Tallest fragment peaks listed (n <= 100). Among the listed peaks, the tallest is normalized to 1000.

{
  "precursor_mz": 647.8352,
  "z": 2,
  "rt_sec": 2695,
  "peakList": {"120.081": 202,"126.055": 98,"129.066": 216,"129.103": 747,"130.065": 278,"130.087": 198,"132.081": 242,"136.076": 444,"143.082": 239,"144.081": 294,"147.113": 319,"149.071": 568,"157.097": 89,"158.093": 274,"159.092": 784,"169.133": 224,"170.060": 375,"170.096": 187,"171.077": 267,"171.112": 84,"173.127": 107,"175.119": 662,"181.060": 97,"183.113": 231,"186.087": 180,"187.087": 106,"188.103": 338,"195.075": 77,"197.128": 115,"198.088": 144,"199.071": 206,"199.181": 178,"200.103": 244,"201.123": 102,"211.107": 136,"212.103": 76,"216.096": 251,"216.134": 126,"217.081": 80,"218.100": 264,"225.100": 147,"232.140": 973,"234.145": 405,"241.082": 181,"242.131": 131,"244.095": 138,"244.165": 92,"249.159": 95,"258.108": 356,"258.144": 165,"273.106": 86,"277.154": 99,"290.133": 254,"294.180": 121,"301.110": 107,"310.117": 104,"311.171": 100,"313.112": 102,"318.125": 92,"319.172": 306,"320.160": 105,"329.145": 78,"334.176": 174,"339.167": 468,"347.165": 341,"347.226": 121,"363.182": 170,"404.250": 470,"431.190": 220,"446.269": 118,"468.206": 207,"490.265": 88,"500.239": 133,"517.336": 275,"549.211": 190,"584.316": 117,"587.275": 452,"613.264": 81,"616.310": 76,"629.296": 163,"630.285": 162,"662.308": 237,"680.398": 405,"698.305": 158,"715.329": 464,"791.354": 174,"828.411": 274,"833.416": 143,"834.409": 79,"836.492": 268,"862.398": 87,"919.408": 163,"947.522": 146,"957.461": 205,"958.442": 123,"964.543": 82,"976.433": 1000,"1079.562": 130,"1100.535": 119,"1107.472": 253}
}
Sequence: NTDQGVYLGLSK [99%]
Formula: C56H91N15O20; Theoretical neutral mass: 1293.6565 Da; Precursor mass error: -0.5 ppm; Cleavages seen: 9 of 11; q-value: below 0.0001; Observed mass: 1293.656 Da; Residues whose order the peaks leave open: N1-T2, G5-V6
Fragment annotation: y1 147.113 | y2 234.145 | y3 347.226 | y4 404.250 | y5 517.336 | y6 680.398 | y8 836.492 | y9 964.543 | y10 1079.562 | b2 216.096 | y1-H2O 129.103 | y1-NH3 130.087 | y2-H2O 216.134 | y9-NH3 947.522 | b2-H2O 198.088 | b2-NH3 199.071 | b3-H2O 313.112 | a2 188.103 | imm Y 136.076

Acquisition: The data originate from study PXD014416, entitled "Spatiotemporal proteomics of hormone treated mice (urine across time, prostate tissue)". Derived from Mus musculus. Experimental condition: material: prostate; treatment: untreated; time: 8 weeks. Digestion was done with trypsin. Instrument = Q Exactive; fragmentation = HCD.